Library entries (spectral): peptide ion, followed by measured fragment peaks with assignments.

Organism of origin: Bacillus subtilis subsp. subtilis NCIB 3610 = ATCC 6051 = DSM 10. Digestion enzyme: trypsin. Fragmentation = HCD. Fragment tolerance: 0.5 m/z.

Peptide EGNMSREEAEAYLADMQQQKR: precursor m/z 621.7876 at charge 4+
[
[201.11,17]
[207.06,17]
[235.12,17]
[243.07,22]
[249.15,27]
[283.17,43]
[300.15,14]
[338.11,16] (b6^2)
[363.15,19]
[409.56,23]
[410.21,19]
[450.06,21]
[467.56,25]
[493.99,21]
[502.92,97] (b9^2 or y8^2)
[559.58,100] (y9^2)
[594.27,17]
[604.16,32] (y15^3)
[605.21,20]
[613.12,20]
[640.55,18]
[641.44,30]
[676.56,27] (y11^2)
[685.14,33] (y17^3)
[687.31,26] (y5)
[702.22,16]
[759.39,25]
[818.36,22] (y6)
[888.38,38]
[915.36,23] (y7-H2O or b8-H2O)
[916.40,16]
[933.34,32] (b8 or y7)
[934.29,18]
[986.30,18] (b9-H2O)
[987.40,17]
[1004.43,40] (y8)
[1005.54,28] (y8 isotope)
[1030.44,15]
[1058.55,24]
[1117.37,17] (y9)
]
Probability: 0.99

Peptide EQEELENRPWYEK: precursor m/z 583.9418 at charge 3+
[
[212.11,32]
[213.08,14]
[215.17,16]
[223.09,19]
[231.16,12]
[240.09,100] (b2-H2O)
[241.10,46]
[258.12,44] (b2)
[259.07,34]
[276.16,27] (y2)
[284.16,11]
[324.14,10]
[352.09,37]
[369.14,24] (b3-H2O)
[439.46,37] (y3 or y6^2)
[463.13,18]
[496.89,60] (y7^2)
[530.37,14]
[535.20,15]
[552.46,26] (y8-H2O^2)
[561.34,88] (y8^2)
[566.57,13]
[617.97,88] (y9^2)
[645.55,15]
[673.53,36]
[682.17,28]
[682.84,35] (y10^2)
[722.27,23] (y5)
[729.09,21] (b11-H2O^2)
[738.02,39] (b11^2)
[747.03,81] (y11^2)
[774.47,16]
[784.55,15]
[802.44,27]
[846.26,16]
[959.60,11]
[975.38,12]
[992.44,15] (y7)
[1088.45,11]
[1121.54,12] (y8)
]
Probability: 0.99

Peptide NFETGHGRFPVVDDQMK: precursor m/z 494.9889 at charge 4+
[
[234.15,35] (a2)
[240.10,23]
[278.10,27] (y2)
[329.04,37]
[338.89,18]
[359.02,20]
[361.31,36]
[370.42,18]
[386.20,37]
[389.20,26] (y3-NH3)
[394.37,39]
[433.08,24]
[466.77,20]
[477.13,54] (y12^3)
[482.38,19]
[485.82,43]
[486.64,26]
[506.95,43]
[515.34,19]
[521.15,35] (y4)
[529.85,84] (y14^3)
[560.88,20]
[566.78,100]
[572.86,46]
[583.67,41]
[589.34,20]
[592.38,20]
[605.01,49]
[621.93,28] (b11^2 or y16^3)
[636.17,84] (y5)
[637.18,27] (y5 isotope)
[646.68,59] (y11^2)
[659.32,19]
[660.34,33]
[730.30,21]
[731.35,47]
[735.27,47] (y6)
[743.50,21] (y13^2)
[774.31,19]
[794.09,30] (y14^2)
]
Probability: 0.99

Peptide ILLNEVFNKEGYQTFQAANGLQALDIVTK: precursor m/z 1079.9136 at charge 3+
[
[212.03,19]
[227.09,100] (b2)
[228.16,38]
[228.95,23]
[244.14,26]
[248.16,67] (y2)
[311.21,18]
[314.11,18]
[340.13,28] (b3)
[341.17,23]
[342.20,20]
[343.18,27]
[347.21,66] (y3)
[348.23,25]
[357.15,47]
[428.07,25]
[454.19,19] (b4)
[456.08,26]
[460.21,62] (y4)
[461.19,19] (y4 isotope)
[467.18,18]
[470.00,31]
[569.27,23]
[575.23,35] (y5)
[576.42,27]
[583.36,28] (b5)
[682.28,23] (b6)
[688.59,40] (y6)
[759.24,25] (y7)
[760.25,28]
[870.27,20]
[887.35,32] (y8)
[888.35,18] (y8 isotope)
[999.00,22]
[1057.39,42] (y10)
[1058.44,22] (y10 isotope)
[1071.73,26] (b9)
[1096.73,23]
[1171.56,28] (y11)
[1172.60,37]
]
Probability: 0.99

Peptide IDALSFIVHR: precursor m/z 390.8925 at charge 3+
[
[201.12,19] (a2)
[207.07,13] (b4^2)
[229.12,22] (b2)
[233.22,5]
[235.15,9]
[237.09,4]
[252.14,4]
[254.12,7]
[255.15,6]
[262.81,6] (y4^2)
[272.09,7] (a3)
[295.15,7] (y2-NH3)
[300.13,19] (b3)
[312.21,27] (y2)
[313.10,4]
[330.10,5]
[336.34,11] (y5^2)
[348.17,5]
[369.20,13]
[379.93,18] (y6^2)
[387.13,6]
[394.26,4]
[403.13,5]
[411.12,62] (y3)
[412.08,14] (y3 isotope)
[436.28,8] (y7^2)
[471.97,6] (y8^2)
[516.21,6]
[524.25,53] (y4)
[525.28,12] (y4 isotope)
[529.48,8] (y9^2)
[534.09,4]
[671.28,42] (y5)
[672.27,15] (y5 isotope)
[740.33,4] (y6-H2O)
[741.26,7]
[758.32,100] (y6)
[759.34,41] (y6 isotope)
[871.44,12] (y7)
[872.53,6] (y7 isotope)
]
Probability: 0.99